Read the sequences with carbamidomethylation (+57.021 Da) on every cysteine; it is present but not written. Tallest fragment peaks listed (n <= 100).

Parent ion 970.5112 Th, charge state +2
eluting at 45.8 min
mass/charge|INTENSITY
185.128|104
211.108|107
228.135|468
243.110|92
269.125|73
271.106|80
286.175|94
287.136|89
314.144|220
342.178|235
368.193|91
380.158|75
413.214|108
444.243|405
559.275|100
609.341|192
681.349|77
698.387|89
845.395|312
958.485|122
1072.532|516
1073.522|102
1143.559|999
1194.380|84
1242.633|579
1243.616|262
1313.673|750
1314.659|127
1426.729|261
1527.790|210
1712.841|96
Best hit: VQNATLAVANITNADSATR(+10) [99%]
PTMs: a heavy SILAC label on R19; Formula: C73[13C]6H136N22[15N]4O30; Error: +4.1 ppm; Share of listed intensity explained: 83%; Bond coverage: 13 of 18; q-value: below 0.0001; Precursor neutral mass: 1939.008 Da; Residues the ladder does not order: V1-Q2, T5-L6, T12-A14, S16-A17
Labelled peaks: y1 (185.128); b2-NH3 (211.108); b2 (228.135); internal-QN (243.110); internal-NAT-H2O (269.125); y2 (286.175); internal-NAT (287.136); internal-QNA (314.144); b3 (342.178); b4 (413.214); y4 (444.243); y5 (559.275); b6-H2O (609.341); b7-NH3 (681.349); b7 (698.387); y8 (845.395); y9 (958.485); y10 (1072.532); y11 (1143.559); y12 (1242.633); y13 (1313.673); y15 (1527.790)

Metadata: Experimental condition: organism: Homo sapiens; hepatitis C virus; strain: Huh7.5; material: cell lysate streptavidin pull-down; extract: biotinylated proteins, streptavidin enrichment, in-gel trypsin digest. The digest was prepared with trypsin. Fragmentation: HCD; instrument: Q Exactive.